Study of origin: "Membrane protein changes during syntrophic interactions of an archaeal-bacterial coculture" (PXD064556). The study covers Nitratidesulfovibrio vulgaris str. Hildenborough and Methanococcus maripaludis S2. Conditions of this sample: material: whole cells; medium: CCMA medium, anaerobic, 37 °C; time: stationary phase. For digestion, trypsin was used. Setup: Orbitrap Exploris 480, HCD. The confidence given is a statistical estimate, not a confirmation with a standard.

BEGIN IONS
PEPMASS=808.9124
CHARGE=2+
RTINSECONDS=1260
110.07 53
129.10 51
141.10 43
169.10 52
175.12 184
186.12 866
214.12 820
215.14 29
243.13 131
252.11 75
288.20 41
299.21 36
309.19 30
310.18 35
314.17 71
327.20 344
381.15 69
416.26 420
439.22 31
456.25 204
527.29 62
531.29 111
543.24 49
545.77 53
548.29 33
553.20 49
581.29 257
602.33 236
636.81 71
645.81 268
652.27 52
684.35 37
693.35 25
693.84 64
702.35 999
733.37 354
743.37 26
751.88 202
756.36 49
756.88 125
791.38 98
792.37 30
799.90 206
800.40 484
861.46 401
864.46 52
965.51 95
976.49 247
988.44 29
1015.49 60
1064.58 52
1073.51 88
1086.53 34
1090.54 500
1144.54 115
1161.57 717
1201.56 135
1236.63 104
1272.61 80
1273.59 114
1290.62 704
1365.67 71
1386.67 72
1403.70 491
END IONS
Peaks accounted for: 175.12 is y1, 288.20 is y2, 416.26 is y3, 531.29 is y4, 602.33 is y5, 733.37 is y6, 861.46 is y7, 976.49 is y8, 1090.54 is y9, 545.77 is y9 2+, 1161.57 is y10, 581.29 is y10 2+, 1290.62 is y11, 645.81 is y11 2+, 1403.70 is y12, 702.35 is y12 2+, 751.88 is y13 2+, 214.12 is b2, 327.20 is b3, 456.25 is b4, 527.29 is b5, 756.36 is b7, 1015.49 is b9, 1086.53 is b10, 1201.56 is b11, 1073.51 is y9-NH3, 1144.54 is y10-NH3, 1272.61 is y11-H2O, 1273.59 is y11-NH3, 636.81 is y11-H2O 2+, 1386.67 is y12-NH3, 693.35 is y12-H2O 2+, 693.84 is y12-NH3 2+, 743.37 is y13-NH3 2+, 309.19 is b3-H2O, 310.18 is b3-NH3, 439.22 is b4-NH3, 186.12 is a2, 299.21 is a3, 799.90 is precursor-H2O 2+, 800.40 is precursor-NH3 2+, 215.14 is int(LE-CO), 243.13 is int(LE), 314.17 is int(LEA)
Top hit: NVLEANDKMADQLR (almost certain, 99%)
Mods: none
Molecular formula: C66H113N21O24S
Calculated mass: 1615.7988 Da
Precursor mass error: +7.1 ppm
Intensity explained: 90%
Cleavages seen: 13 of 13
Source protein: Hydrogenase accessory protein HypB (hypB, Q729M1)
Position in protein: 8-21
Observed mass: 1615.810 Da
Order not shown by the fragments: none
Probably mixed in: GGHEGDVTGEVSFVAR/2 at m/z 808.89, with 252.11 is b3, 381.15 is b4, 553.20 is b6, 652.27 is b7, 864.46 is y8, 965.51 is y9, 1064.58 is y10, 1236.63 is y12, 1365.67 is y13